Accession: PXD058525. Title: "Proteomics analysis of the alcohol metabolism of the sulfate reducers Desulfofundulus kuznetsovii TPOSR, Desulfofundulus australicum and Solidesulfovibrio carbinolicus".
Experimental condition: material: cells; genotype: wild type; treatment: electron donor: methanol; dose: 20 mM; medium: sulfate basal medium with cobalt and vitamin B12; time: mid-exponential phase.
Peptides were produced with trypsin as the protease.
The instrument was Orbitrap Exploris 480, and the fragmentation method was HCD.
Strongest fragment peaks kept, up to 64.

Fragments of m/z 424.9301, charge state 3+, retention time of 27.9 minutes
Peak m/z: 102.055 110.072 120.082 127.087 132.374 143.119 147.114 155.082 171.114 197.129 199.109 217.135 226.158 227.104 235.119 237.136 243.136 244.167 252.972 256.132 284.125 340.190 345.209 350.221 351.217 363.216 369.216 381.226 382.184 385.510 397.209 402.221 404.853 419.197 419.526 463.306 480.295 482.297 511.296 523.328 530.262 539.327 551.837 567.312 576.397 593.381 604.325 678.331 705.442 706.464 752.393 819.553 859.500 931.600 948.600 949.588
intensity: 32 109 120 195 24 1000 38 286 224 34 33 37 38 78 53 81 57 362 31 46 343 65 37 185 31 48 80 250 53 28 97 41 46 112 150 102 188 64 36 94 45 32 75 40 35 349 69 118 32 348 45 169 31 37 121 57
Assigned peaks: 147.114 y1, 244.167 y2, 381.226 y3, 480.295 y4, 593.381 y5, 706.464 y6, 819.553 y7, 948.600 y8, 523.328 y9++, 551.837 y10++, 171.114 b2, 567.312 b6, 226.158 y2-H2O, 363.216 y3-H2O, 143.119 a2, 127.087 int GP-CO, 155.082 int GP, 199.109 int PE-CO, 227.104 int PE, 235.119 int HP, 237.136 int VH, 243.136 int EL, 284.125 int GPE, 340.190 int PEL, 350.221 int LVH, 397.209 int GPEL, 463.306 int LLVH, 102.055 Imm-E, 110.072 Imm-H
Possible sequences: {"AVGPELLLVHPK": "near certain"}
Calculated monoisotopic mass: 1271.7602 Da
Precursor error: +6.5 ppm
Bonds covered: 10 of 11
Measured neutral mass: 1271.768 Da
Residues whose order the peaks leave open: A1-V2